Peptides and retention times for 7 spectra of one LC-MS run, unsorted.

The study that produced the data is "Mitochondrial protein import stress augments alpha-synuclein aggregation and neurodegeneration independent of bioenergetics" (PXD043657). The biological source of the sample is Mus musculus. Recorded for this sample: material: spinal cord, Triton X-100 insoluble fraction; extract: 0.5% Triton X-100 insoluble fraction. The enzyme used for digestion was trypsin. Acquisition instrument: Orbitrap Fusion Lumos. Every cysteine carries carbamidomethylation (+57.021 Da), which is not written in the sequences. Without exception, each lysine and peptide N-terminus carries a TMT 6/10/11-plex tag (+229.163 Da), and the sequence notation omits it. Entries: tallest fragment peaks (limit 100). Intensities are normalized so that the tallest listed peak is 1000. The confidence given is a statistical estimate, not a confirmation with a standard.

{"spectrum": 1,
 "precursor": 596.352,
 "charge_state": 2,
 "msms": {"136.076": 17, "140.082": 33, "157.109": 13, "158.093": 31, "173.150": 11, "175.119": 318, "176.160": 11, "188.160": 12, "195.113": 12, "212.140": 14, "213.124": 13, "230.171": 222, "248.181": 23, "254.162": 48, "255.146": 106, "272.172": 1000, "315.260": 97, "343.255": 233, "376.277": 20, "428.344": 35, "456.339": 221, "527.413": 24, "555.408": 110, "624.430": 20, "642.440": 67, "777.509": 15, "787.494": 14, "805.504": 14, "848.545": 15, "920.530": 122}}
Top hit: LLVSYDPR [confident]
Fragment assignments: 272.172 -> y2, 175.119 -> y1, 343.255 -> b1, 230.171 -> intact tag, 456.339 -> b2, 920.530 -> b6, 555.408 -> b3, 255.146 -> y2-NH3, 315.260 -> a1, 642.440 -> b4, 254.162 -> y2-H2O, 428.344 -> a2, 158.093 -> y1-NH3, 527.413 -> a3, 624.430 -> b4-H2O, 136.076 -> Y immonium, 777.509 -> a5, 787.494 -> b5-H2O, 805.504 -> b5, 157.109 -> y1-H2O
Eluted at 83.5 min

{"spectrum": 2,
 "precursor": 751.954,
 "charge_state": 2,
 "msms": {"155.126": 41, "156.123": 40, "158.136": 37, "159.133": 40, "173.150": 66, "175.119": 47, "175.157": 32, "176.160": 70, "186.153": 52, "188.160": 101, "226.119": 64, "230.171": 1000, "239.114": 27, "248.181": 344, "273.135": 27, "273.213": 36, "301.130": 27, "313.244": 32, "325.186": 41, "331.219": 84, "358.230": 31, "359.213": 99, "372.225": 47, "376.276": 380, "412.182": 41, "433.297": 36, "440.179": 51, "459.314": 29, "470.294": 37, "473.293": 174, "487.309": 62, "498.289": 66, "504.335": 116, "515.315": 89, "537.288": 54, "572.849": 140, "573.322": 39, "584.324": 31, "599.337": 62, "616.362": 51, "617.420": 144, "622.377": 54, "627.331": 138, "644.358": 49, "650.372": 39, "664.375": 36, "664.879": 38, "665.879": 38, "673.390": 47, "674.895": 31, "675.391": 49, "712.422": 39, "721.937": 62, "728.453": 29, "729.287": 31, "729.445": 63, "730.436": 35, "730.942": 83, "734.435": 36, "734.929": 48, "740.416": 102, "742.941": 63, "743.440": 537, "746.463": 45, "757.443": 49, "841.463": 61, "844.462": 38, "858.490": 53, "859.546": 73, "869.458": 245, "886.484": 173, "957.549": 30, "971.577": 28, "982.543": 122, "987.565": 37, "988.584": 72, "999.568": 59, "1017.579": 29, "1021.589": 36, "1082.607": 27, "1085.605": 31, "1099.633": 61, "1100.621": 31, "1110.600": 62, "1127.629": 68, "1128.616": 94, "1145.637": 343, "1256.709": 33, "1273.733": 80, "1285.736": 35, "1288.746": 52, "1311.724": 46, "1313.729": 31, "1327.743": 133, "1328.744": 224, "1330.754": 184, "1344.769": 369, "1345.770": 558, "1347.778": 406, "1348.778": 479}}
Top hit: ERELELQK [confident]
Fragment assignments: 230.171 -> intact tag, 743.440 -> p-NH3++, 376.276 -> y1, 869.458 -> b5-NH3, 886.484 -> b5, 617.420 -> y3, 572.849 -> y7++, 627.331 -> b3-NH3, 982.543 -> b6-NH3, 504.335 -> y2, 740.416 -> b4-NH3, 359.213 -> b1, 515.315 -> b2, 331.219 -> a1, 859.546 -> y5, 988.584 -> y6, 1127.629 -> b7, 498.289 -> b2-NH3, 742.941 -> p-H2O++, 729.445 -> a4, 1110.600 -> b7-NH3, 487.309 -> y2-NH3, 1099.633 -> a7, 999.568 -> b6, 858.490 -> a5, 616.362 -> a3, 757.443 -> b4, 644.358 -> b3, 746.463 -> y4, 728.453 -> y4-H2O, 971.577 -> a6
Eluted at 60.3 min

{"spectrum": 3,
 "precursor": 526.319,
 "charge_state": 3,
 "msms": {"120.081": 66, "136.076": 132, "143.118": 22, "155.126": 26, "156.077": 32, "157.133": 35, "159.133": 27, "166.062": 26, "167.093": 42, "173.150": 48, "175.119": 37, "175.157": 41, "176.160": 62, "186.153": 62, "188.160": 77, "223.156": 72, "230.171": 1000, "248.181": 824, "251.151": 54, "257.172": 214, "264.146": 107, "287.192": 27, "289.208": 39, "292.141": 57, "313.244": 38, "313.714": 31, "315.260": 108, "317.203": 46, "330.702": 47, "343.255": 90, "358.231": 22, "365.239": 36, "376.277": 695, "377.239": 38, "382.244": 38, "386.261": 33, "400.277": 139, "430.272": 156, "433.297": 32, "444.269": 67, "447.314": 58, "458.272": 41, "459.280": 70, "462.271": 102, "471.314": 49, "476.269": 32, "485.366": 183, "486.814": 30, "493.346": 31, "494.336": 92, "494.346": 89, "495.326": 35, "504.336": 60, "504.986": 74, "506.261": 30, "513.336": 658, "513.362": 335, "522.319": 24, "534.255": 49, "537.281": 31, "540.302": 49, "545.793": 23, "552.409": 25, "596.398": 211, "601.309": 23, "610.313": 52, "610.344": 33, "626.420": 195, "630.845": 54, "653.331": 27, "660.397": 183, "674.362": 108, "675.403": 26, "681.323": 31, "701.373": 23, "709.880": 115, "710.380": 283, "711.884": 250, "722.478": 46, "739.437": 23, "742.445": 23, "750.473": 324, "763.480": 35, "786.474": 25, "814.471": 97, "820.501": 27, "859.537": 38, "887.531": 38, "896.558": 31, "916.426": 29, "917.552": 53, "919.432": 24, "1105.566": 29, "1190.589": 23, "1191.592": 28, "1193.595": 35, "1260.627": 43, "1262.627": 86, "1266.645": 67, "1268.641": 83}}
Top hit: IGIM[Oxidation]PGHIHK [confident]
Fragment assignments: 230.171 -> intact tag, 376.277 -> y1, 513.336 -> y2, 513.362 -> b3, 750.473 -> b6-CH4SO, 257.172 -> y2++, 596.398 -> b4-CH4SO, 626.420 -> y3, 660.397 -> b4, 485.366 -> a3, 400.277 -> b2, 315.260 -> a1, 814.471 -> b6, 343.255 -> b1, 504.986 -> p-CH4SO+++, 459.280 -> y6++, 292.141 -> internal PGH, 917.552 -> y6, 887.531 -> b7-CH4SO, 382.244 -> y4++, 763.480 -> y4, 495.326 -> y2-H2O, 476.269 -> b7++, 313.714 -> y3++, 820.501 -> y5, 786.474 -> a6, 739.437 -> b5-H2O
Eluted at 53.7 min

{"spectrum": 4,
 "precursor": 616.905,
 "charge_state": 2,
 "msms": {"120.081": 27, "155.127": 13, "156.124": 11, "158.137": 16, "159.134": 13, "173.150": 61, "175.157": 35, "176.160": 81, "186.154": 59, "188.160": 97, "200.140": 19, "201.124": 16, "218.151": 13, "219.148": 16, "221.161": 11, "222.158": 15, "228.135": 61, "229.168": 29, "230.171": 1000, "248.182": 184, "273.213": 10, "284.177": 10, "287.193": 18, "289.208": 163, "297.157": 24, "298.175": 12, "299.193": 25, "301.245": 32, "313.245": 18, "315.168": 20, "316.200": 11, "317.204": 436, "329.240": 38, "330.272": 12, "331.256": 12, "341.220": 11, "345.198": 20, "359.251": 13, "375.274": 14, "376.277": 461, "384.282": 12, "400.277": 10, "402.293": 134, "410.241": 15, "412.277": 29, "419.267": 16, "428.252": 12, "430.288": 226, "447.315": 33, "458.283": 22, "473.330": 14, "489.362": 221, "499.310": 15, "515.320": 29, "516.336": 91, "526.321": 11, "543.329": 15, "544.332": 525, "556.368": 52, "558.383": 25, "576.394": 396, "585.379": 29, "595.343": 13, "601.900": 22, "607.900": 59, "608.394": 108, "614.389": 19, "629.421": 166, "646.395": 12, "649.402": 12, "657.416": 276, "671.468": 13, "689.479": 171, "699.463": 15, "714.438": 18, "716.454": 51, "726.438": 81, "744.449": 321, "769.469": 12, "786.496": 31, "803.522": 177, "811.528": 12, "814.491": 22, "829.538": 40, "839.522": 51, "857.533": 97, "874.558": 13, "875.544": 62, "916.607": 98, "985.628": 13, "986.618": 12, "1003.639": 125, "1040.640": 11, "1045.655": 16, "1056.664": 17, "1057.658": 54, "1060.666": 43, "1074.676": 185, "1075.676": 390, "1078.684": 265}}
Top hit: SLNLSLK [confident]
Fragment assignments: 230.171 -> intact tag, 544.332 -> b3, 376.277 -> y1, 317.204 -> b1, 576.394 -> y3, 744.449 -> b5, 657.416 -> b4, 430.288 -> b2, 489.362 -> y2, 803.522 -> y5, 689.479 -> y4, 629.421 -> a4, 289.208 -> a1, 402.293 -> a2, 608.394 -> p-NH3++, 916.607 -> y6, 857.533 -> b6, 516.336 -> a3, 726.438 -> b5-H2O, 228.135 -> internal LN, 607.900 -> p-H2O++, 716.454 -> a5, 839.522 -> b6-H2O, 829.538 -> a6, 786.496 -> y5-NH3, 412.277 -> b2-H2O, 558.383 -> y3-H2O, 297.157 -> internal NLS-H2O, 315.168 -> internal NLS, 200.140 -> internal LN-CO, 201.124 -> internal LS, 671.468 -> y4-H2O, 359.251 -> y1-NH3, 428.252 -> internal LNLS, 526.321 -> b3-H2O, 341.220 -> internal LNL
Eluted at 80.3 min

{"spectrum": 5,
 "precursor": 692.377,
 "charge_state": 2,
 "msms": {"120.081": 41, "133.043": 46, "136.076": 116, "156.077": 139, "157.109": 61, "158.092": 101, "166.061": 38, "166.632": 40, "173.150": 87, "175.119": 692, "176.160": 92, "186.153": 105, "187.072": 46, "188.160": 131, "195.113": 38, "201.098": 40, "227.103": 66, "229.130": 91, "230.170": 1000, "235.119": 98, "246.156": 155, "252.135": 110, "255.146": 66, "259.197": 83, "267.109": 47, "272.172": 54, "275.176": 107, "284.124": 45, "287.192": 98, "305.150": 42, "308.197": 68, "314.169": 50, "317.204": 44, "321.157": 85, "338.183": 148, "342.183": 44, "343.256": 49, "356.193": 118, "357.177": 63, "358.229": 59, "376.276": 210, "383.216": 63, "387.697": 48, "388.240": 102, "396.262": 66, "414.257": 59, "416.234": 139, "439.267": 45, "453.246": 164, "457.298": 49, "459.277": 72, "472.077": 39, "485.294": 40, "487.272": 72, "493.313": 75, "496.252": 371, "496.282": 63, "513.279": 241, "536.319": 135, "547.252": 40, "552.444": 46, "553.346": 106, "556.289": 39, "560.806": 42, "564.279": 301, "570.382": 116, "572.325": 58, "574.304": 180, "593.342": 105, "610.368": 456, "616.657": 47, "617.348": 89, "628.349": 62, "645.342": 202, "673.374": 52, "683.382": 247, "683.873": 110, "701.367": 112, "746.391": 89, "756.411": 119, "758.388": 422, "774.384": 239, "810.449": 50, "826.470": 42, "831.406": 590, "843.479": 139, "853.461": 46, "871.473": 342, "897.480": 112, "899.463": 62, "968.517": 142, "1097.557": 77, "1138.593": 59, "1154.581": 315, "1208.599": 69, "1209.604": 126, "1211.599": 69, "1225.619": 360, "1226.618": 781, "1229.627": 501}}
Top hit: GEASAEGPPLAR [confident]
Fragment assignments: 230.170 -> intact tag, 175.119 -> y1, 831.406 -> b7, 610.368 -> y6, 774.384 -> b6, 645.342 -> b5, 574.304 -> b4, 246.156 -> y2, 968.517 -> y10, 416.234 -> b2, 536.319 -> y5-NH3, 897.480 -> y9, 252.135 -> internal GPP, 553.346 -> y5, 593.342 -> y6-NH3, 388.240 -> a2, 158.092 -> y1-NH3, 287.192 -> b1, 229.130 -> y2-NH3, 746.391 -> a6, 617.348 -> a5, 259.197 -> a1, 1097.557 -> y11, 459.277 -> a3, 487.272 -> b3, 308.197 -> internal PPL, 157.109 -> y1-H2O, 1138.593 -> b10, 810.449 -> y8, 284.124 -> internal EGP, 439.267 -> y4-NH3, 556.289 -> b4-H2O
Eluted at 46.5 min

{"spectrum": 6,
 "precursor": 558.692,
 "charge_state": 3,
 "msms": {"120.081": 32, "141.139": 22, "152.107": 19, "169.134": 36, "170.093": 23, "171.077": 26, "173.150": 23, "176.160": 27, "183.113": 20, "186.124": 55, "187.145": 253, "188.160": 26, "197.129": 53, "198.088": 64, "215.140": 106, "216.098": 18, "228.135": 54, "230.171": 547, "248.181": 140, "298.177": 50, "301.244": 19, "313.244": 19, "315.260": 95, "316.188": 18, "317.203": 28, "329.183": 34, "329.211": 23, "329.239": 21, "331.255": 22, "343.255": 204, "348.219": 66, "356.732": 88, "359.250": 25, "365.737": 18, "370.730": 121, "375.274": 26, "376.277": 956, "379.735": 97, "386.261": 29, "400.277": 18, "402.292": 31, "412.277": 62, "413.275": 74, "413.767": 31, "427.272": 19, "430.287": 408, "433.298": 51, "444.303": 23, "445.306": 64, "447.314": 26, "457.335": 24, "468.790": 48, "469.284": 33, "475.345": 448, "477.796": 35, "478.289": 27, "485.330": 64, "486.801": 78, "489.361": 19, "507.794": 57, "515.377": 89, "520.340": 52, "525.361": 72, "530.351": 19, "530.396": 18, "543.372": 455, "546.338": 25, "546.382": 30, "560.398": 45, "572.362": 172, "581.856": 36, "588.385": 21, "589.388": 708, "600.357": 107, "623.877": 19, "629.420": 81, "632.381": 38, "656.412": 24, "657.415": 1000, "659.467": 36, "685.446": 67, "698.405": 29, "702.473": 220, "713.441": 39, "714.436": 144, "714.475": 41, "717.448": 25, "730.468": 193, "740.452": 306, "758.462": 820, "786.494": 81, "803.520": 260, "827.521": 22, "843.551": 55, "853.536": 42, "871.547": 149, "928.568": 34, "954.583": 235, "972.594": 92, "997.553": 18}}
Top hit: ISLNTLTLNVK [confident]
Fragment assignments: 657.415 -> b4, 376.277 -> y1, 758.462 -> b5, 589.388 -> y3, 230.171 -> intact tag, 543.372 -> b3, 475.345 -> y2, 430.287 -> b2, 740.452 -> b5-H2O, 803.520 -> y5, 187.145 -> internal TL-CO, 954.583 -> b7-H2O, 702.473 -> y4, 343.255 -> b1, 730.468 -> a5, 572.362 -> y3-NH3, 871.547 -> b6, 215.140 -> internal TL, 315.260 -> a1, 972.594 -> b7, 515.377 -> a3, 629.420 -> a4, 786.494 -> y5-NH3, 525.361 -> b3-H2O, 685.446 -> y4-NH3, 198.088 -> internal NT-H2O, 412.277 -> b2-H2O, 843.551 -> a6, 228.135 -> internal LN, 197.129 -> internal TL-H2O, 298.177 -> internal TLT-H2O, 853.536 -> b6-H2O, 329.183 -> internal LNT, 402.292 -> a2, 359.250 -> y1-NH3, 457.335 -> y2-H2O, 316.188 -> internal TLT, 216.098 -> internal NT
Eluted at 104.5 min

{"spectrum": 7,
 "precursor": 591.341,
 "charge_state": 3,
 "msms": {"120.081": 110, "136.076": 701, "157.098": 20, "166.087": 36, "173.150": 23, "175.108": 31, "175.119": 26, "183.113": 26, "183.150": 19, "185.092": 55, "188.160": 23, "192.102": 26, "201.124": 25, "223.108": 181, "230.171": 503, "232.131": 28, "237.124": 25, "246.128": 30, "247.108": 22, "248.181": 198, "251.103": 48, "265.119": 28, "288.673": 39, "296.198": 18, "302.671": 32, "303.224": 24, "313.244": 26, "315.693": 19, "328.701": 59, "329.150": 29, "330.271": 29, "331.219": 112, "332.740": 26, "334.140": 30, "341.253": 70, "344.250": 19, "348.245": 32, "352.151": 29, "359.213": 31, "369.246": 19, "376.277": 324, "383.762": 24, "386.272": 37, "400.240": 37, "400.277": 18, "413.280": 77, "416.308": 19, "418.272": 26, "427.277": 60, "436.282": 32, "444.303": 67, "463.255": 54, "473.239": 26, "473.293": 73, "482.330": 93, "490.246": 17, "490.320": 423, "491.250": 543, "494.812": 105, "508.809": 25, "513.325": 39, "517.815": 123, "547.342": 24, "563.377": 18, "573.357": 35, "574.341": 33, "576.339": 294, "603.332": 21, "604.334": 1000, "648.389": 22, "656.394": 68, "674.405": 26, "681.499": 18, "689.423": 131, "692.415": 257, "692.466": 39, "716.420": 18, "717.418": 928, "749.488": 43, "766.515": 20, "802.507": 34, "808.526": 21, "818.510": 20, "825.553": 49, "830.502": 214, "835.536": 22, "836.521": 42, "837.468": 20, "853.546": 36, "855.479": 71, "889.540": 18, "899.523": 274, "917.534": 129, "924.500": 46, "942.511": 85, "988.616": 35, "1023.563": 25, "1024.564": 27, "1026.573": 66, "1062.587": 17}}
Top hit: TCLLISYTTNK [confident]
Fragment assignments: 604.334 -> b3, 717.418 -> b4, 136.076 -> Y immonium, 491.250 -> b2, 230.171 -> intact tag, 490.320 -> y2, 376.277 -> y1, 576.339 -> a3, 899.523 -> b6-H2O, 692.415 -> y4, 830.502 -> b5, 223.108 -> internal SY-CO, 689.423 -> a4, 917.534 -> b6, 331.219 -> b1, 942.511 -> y6, 473.293 -> y2-NH3, 855.479 -> y5, 463.255 -> a2, 251.103 -> internal SY, 924.500 -> y6-H2O, 573.357 -> y3-H2O, 802.507 -> a5, 574.341 -> y3-NH3, 334.140 -> internal SYT-H2O, 352.151 -> internal SYT, 265.119 -> internal YT, 674.405 -> y4-H2O, 183.113 -> internal IS-H2O, 473.239 -> b2-H2O, 237.124 -> internal YT-CO, 201.124 -> internal IS, 303.224 -> a1, 247.108 -> internal YT-H2O, 837.468 -> y5-H2O, 889.540 -> a6, 1062.587 -> b7-H2O
Eluted at 88.8 min